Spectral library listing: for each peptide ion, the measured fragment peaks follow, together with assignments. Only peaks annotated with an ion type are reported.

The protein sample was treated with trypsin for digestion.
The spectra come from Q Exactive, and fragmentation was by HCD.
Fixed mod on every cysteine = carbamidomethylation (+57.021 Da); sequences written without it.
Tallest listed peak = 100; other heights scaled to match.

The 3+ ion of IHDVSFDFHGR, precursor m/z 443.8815
	110.072  100 <imm. H>
	120.081  94 <imm. F>
	175.119  13 <y1>
	185.104  46 <y3++>
	187.108  66 <int. VS>
	215.102  16 <int. DV>
	223.156  16 <a2>
	232.141  47 <y2>
	251.151  43 <b2>
	253.094  30 <int. HD>
	258.638  49 <y4++>
	263.104  5 <int. FD>
	285.135  8 <int. FH>
	316.152  7 <y5++>
	350.136  6 <int. SFD>
	352.165  11 <int. HDV>
	366.178  16 <b3>
	369.200  52 <y3>
	389.686  8 <y6++>
	406.188  62 <y10+++>
	433.202  18 <y7++>
	439.195  11 <int. HDVS>
	465.245  5 <b4>
	482.737  6 <y8++>
	516.269  40 <y4>
	534.266  5 <b5-H2O>
	540.251  8 <y9++>
	552.277  5 <b5>
	608.779  6 <y10++>
	631.296  40 <y5>
	778.364  18 <y6>
	814.377  7 <b7>
	847.381  4 <y7-H2O>
	848.365  7 <y7-NH3>
	865.396  45 <y7>
	964.469  6 <y8>
	1079.487  4 <y9>
ID confidence: 0.99

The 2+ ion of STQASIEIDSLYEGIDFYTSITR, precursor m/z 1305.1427
	101.071  25 <imm. Q>
	175.119  100 <y1>
	299.136  21 <b3-H2O>
	388.179  21 <b4>
	457.204  28 <b5-H2O>
	570.290  40 <b6-H2O>
	717.347  21 <b7>
	887.466  38 <y7>
	1002.491  44 <y8>
	1172.602  56 <y10>
	1296.151  26 <precursor-H2O++>
	1296.638  67 <precursor-NH3++>
	1301.633  43 <y11>
	1464.703  74 <y12>
	1577.778  24 <y13>
	1664.815  26 <y14>
	1779.850  40 <y15>
	1892.951  22 <y16>
	2021.986  27 <y17>
ID confidence: 0.90